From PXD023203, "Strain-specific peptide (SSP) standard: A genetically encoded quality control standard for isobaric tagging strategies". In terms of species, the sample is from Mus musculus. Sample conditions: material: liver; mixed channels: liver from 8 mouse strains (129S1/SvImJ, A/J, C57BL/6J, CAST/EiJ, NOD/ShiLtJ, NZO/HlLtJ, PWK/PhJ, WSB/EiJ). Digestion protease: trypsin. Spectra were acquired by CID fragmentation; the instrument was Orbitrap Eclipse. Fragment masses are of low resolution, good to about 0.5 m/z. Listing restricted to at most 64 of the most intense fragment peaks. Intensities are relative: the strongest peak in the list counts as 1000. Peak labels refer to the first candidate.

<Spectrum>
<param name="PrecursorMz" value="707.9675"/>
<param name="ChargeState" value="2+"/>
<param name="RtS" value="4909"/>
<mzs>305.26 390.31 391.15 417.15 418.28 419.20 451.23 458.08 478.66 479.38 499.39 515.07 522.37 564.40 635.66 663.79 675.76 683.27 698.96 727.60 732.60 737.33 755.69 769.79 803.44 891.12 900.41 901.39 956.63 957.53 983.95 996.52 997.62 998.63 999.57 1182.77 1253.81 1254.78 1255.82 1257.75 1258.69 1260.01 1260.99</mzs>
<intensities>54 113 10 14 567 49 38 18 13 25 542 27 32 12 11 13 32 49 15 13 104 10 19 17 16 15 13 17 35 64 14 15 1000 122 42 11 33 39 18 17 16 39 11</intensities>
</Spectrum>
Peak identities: {"y1": 451.23, "y2": 522.37, "y4": 732.60, "y7": 997.62, "y7^2+": 499.39, "b1": 418.28, "b4": 683.27, "a1": 390.31, "b1 iso1": 419.20, "y7 iso1": 998.63}
Candidate: [+304.2071]-IPPAPLAK[+304.2071]
Estimated confidence: 99%
PTMs: a TMTpro tag on the N-terminus and a TMTpro tag on K8
Precursor error: -0.0 ppm
Intensity explained: 78%
Backbone bonds with an ion: 4 of 7
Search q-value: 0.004
Residues the ladder does not order: P2-A4, P5-L6